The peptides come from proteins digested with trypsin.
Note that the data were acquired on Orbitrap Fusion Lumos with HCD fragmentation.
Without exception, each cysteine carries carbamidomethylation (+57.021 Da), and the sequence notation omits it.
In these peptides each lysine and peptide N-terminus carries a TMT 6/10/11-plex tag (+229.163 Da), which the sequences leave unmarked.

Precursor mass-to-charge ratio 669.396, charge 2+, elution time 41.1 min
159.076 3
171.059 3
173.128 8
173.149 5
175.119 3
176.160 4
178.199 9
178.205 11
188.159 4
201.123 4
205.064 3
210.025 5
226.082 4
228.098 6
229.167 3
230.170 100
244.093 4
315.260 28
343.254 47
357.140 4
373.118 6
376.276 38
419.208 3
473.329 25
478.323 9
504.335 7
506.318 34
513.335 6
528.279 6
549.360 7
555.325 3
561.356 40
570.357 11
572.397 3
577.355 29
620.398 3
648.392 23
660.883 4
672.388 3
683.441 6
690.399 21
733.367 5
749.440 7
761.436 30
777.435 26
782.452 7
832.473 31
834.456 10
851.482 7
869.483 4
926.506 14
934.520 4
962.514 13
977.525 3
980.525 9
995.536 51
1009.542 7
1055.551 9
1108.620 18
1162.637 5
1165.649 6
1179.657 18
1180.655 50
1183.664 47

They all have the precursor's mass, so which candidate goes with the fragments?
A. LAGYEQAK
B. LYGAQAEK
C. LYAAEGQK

C; LYAAEGQK. Matched b and y ions stand at 4 for A, 6 for B and 14 for C.

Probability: 99%
Matched peaks: y(1) at 376.276 | y(2) at 504.335 | y(3) at 561.356 | y(4) at 690.399 | y(5) at 761.436 | y(6) at 832.473 | y(7) at 995.536 | b(1) at 343.254 | b(2) at 506.318 | b(3) at 577.355 | b(4) at 648.392 | b(5) at 777.435 | b(6) at 834.456 | b(7) at 962.514 | y(4)-H2O at 672.388 | y(7)-H2O at 977.525 | a(1) at 315.260 | a(2) at 478.323 | a(3) at 549.360 | a(4) at 620.398 | a(5) at 749.440 | a(7) at 934.520 | precursor-NH3++ at 660.883 | whole tag at 230.170